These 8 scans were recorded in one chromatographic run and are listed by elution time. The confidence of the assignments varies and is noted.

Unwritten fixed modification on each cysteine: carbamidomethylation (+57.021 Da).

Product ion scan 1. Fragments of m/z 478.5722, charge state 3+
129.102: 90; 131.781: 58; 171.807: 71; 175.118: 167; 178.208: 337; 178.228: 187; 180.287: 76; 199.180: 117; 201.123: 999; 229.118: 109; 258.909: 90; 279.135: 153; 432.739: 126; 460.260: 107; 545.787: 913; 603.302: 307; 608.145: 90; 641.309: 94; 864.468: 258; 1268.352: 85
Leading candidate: DIDPEGK[GG]KFDR
Probability: 0.55
Other contenders: DIDPEGKK[GG]FDR - 0.35
Marked peaks, assuming the first: [(175.118, "y1"), (201.123, "a2"), (229.118, "b2"), (432.739, "y6++"), (545.787, "y8++"), (603.302, "y9++"), (864.468, "y6")]

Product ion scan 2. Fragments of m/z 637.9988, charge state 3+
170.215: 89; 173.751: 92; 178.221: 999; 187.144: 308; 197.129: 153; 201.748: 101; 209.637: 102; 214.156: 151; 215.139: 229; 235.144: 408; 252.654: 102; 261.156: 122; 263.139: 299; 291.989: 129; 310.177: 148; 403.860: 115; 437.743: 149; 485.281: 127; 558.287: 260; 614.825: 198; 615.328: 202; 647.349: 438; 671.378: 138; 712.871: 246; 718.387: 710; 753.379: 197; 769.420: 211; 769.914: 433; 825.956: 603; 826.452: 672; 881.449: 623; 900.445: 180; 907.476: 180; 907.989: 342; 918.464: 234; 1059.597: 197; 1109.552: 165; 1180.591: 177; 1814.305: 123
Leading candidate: QLFLETADLYATK[GG]ER
Probability: 0.90
Other contenders: none close
Marked peaks: [(214.156, "a2"), (485.281, "b4-NH3"), (647.349, "y4"), (718.387, "y5"), (753.379, "y12-H2O++"), (881.449, "y6"), (900.445, "b8-H2O"), (918.464, "b8"), (1109.552, "y8"), (1180.591, "y9")]

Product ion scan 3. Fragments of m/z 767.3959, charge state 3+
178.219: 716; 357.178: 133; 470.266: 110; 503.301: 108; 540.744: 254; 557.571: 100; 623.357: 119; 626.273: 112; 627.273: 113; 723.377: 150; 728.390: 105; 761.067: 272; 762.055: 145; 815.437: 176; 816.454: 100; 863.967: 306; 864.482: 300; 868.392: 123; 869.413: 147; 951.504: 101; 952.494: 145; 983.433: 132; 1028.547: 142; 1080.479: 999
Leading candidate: VPSPK[GG]VVLASQPDLECGFSR
Probability: 0.90
Other contenders: none close
Marked peaks: [(503.301, "b9++"), (540.744, "y9++"), (623.357, "b5"), (626.273, "y5"), (868.392, "y7"), (983.433, "y8"), (1080.479, "y9")]

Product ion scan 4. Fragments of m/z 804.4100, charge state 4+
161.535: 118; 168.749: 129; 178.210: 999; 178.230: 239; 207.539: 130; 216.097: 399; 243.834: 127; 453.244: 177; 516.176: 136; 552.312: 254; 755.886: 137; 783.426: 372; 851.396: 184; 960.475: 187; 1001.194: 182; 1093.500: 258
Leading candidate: SQPLQNVSTVLQK[GG]PNPLYNQNTDM[Oxidation]VQK
Probability: 0.60
Other contenders: none close
Marked peaks: [(216.097, "b2"), (453.244, "internal-PLQN"), (552.312, "internal-PLQNV"), (851.396, "y7"), (960.475, "y15++"), (1093.500, "y9")]

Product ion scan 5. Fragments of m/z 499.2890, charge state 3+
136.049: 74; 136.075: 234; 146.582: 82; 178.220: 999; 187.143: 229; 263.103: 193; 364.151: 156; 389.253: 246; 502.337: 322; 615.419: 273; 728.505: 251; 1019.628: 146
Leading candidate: FDTIYQILLK[GG]K
Probability: 0.98
Other contenders: none close
Marked peaks: [(136.075, "Y immonium"), (263.103, "b2"), (364.151, "b3"), (389.253, "y2"), (502.337, "y3"), (615.419, "y4"), (728.505, "y5"), (1019.628, "y7")]

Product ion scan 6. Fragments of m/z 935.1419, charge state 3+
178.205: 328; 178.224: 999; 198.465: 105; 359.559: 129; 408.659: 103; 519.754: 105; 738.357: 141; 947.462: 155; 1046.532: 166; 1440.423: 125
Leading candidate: [Gln->pyro-Glu]-QVYVDK[GG]VEKMQQALVQLQAACEK
Probability: 0.30
Other contenders: [Gln->pyro-Glu]-QVYVDKVEK[GG]MQQALVQLQAACEK - 0.30
Marked peaks, assuming the first: [(947.462, "y8"), (1046.532, "y9")]

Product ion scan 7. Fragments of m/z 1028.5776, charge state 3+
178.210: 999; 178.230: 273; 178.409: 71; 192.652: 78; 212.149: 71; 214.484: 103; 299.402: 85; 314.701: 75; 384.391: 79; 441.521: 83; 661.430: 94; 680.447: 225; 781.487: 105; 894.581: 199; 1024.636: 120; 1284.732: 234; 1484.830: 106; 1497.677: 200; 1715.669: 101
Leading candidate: VTLATLK[GG]M[Oxidation]SVQPTVSLGGFEITPPVVLR
Probability: 0.60
Other contenders: none close
Marked peaks: [(680.447, "y6"), (781.487, "y7"), (894.581, "y8"), (1284.732, "y12"), (1484.830, "y14")]

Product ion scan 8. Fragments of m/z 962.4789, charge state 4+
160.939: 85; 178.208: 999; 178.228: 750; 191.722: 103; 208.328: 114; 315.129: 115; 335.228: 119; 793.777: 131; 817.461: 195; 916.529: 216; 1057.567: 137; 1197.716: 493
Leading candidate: INEAFIEMATTEDAQAAVDYYTTTPALVFGK[GG]PVR
Probability: 0.60
Other contenders: none close
Marked peaks: [(315.129, "internal-NEA"), (817.461, "y6"), (916.529, "y7"), (1197.716, "y10")]

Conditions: Derived from Homo sapiens. The sample: strain: HEK293T; material: cells; extract: K-ε-GG ubiquitin remnant peptide enrichment. Protease: trypsin. Acquisition details: instrument Orbitrap Fusion Lumos, fragmentation HCD.